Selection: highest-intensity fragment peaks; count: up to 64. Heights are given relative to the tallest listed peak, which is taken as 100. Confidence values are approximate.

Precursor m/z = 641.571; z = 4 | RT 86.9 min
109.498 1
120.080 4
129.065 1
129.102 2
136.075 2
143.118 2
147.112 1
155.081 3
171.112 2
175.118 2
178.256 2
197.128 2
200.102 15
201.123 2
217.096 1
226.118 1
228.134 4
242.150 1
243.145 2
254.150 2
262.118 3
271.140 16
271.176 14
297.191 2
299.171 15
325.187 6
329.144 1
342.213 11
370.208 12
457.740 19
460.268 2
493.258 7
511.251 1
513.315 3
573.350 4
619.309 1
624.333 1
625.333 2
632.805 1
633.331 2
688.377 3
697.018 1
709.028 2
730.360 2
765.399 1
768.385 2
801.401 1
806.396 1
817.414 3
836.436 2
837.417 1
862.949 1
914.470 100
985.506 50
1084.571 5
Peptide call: FNLTENDKFTM(ox)LSGIAHDPIQR (0.90)
Modifications: oxidation on M11 | Molecular formula: C112H175N31O36S | Monoisotopic mass: 2562.2537 Da | Measured neutral mass: 2562.255 Da | Order not fixed by the main ion series: F1-N2, T4-K8, F9-I15, H17-D18, P19-Q21
Explained peaks: 120.080 = F immonium | 262.118 = b_2 | 513.315 = y_4 | 175.118 = y_1 | 730.360 = y_19^3 | 836.436 = y_7 | 801.401 = y_14^2 | 765.399 = y_6 | 242.150 = int(GIA)

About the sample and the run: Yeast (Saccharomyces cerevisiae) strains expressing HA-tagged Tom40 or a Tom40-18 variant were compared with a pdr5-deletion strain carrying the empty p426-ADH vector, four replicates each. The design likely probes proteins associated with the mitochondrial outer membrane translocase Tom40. Conditions of this sample: organism: Saccharomyces cerevisiae. The digest was prepared with trypsin. For these spectra the fragmentation method was HCD.